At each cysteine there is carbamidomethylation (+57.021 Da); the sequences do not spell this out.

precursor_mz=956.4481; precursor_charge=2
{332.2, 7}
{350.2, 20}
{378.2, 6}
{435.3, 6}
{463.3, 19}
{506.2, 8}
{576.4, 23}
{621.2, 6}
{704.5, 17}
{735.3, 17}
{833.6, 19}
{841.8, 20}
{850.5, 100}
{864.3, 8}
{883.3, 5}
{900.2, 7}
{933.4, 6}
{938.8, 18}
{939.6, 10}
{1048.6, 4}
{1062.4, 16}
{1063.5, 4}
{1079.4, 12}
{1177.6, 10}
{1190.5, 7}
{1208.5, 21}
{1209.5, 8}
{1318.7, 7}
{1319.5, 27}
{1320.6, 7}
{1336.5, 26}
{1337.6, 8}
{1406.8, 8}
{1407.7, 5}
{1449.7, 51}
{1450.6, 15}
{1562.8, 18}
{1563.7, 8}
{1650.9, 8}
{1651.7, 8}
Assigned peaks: 332.2 is b3-H2O | 350.2 is b3 | 435.3 is a4 | 463.3 is b4 | 506.2 is y4 | 576.4 is b5 | 621.2 is y5 | 704.5 is b6 | 735.3 is y6 | 833.6 is b7 | 850.5 is y14(2+) | 864.3 is y7 | 900.2 is y15(2+) | 933.4 is y8-H2O | 1048.6 is b9 | 1062.4 is y9-NH3 | 1063.5 is y9-NH3+i | 1079.4 is y9 | 1177.6 is b10 | 1190.5 is y10-H2O | 1208.5 is y10 | 1209.5 is y10+i | 1318.7 is y11-H2O | 1319.5 is y11-NH3 | 1320.6 is y11-NH3+i | 1336.5 is y11 | 1337.6 is y11+i | 1406.8 is b12 | 1407.7 is b12+i | 1449.7 is y12 | 1450.6 is y12+i | 1562.8 is y13 | 1563.7 is y13+i | 1650.9 is b14 | 1651.7 is b14+i
Putative peptide: LVHLLQEQSENDEDDK
P(correct): 0.99
Modifications: none
Formula: C79H126N22O33
Explained intensity: 90%
Bond coverage: 12 of 15
Protein: Methyltransferase (Tb11.02.5100, Q384U7)
Residues: 478-493
Taxon: Trypanosoma brucei
Precursor neutral mass: 1910.882 Da

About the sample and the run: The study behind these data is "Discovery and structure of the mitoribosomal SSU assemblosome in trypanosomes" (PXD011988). Sample organism: Trypanosoma brucei brucei TREU927. Conditions of this sample: strain: TREU927; material: affinity-purified mitoribosomal small subunit assembly intermediate. Protease used: trypsin. MS used: LTQ Orbitrap Elite. Fragment masses are of low resolution, good to about 0.5 m/z.